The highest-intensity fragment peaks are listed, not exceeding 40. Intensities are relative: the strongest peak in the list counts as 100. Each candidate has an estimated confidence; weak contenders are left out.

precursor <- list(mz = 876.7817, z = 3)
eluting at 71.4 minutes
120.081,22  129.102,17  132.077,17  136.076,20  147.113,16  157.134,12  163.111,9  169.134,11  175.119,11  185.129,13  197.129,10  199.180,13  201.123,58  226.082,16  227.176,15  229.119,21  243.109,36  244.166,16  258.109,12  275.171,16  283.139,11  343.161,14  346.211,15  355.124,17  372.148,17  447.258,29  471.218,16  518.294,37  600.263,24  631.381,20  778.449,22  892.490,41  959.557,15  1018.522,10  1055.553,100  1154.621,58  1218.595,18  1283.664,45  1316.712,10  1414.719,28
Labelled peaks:
147.11: y1
129.10: y1-H2O
1154.62: y21-NH3^2
136.08: imm(Y)
Peptide: DSTSYILTGLEPGQEYSILLTAEK
How sure: tentative, 50%
Precursor neutral mass: 2627.323 Da
Likely also present: DINQEVYNFLATAGAK (2+, m/z 877.44): b2 229.12, y3 275.17, b3 343.16, y4 346.21, y5 447.26, b4 471.22, y6 518.29, b5 600.26, y7 631.38, y8 778.45, y9 892.49, y10 1055.55, y12 1283.66

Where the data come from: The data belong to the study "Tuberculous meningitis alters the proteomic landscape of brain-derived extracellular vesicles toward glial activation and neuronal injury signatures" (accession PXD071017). Taxon: Oryctolagus cuniculus. Recorded for this sample: material: brain-derived extracellular vesicles. The proteins were cleaved with trypsin. MS/MS acquired on Orbitrap Exploris 240.